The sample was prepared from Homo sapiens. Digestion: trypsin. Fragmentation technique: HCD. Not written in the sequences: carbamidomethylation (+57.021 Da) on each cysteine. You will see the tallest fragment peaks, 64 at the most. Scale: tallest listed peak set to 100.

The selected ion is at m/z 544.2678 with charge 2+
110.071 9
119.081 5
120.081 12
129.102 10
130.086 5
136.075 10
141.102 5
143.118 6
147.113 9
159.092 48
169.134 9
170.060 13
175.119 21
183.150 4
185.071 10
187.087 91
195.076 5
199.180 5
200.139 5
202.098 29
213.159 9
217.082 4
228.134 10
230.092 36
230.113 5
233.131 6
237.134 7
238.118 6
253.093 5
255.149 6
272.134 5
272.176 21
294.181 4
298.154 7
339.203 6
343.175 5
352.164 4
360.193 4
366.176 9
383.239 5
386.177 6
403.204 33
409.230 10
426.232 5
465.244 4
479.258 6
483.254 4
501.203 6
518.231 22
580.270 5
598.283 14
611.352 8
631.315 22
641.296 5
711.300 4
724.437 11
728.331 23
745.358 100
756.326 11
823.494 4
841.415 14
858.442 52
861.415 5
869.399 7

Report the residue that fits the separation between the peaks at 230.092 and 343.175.
That is a gap of 113.083, so it matches leucine or isoleucine (L/I) (residue mass 113.084).

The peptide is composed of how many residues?
8 residues in total.

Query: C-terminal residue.
R = arginine.

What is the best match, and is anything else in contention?
[Carbamyl]-WINLDNNR
Probability correct: 99%
Alternative assignments: -

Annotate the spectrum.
[(175.119, "y1"), (403.204, "y3"), (518.231, "y4"), (631.315, "y5"), (745.358, "y6"), (858.442, "y7"), (230.092, "b1"), (343.175, "b2"), (272.134, "y2-NH3"), (386.177, "y3-NH3"), (501.203, "y4-NH3"), (728.331, "y6-NH3"), (841.415, "y7-NH3"), (202.098, "a1"), (200.139, "int IN-CO"), (228.134, "int IN"), (159.092, "imm. W")]

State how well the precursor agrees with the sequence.
The error is +0.4 ppm, given a calculated m/z of 544.2676.

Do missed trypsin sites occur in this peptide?
No, none.

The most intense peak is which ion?
The ion observed at m/z 745.358 is y6. It represents the last 6 residues (NLDNNR), charge 1+.

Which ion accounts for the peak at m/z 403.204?
m/z 403.204: y3, the last 3 residues (NNR), charge 1+.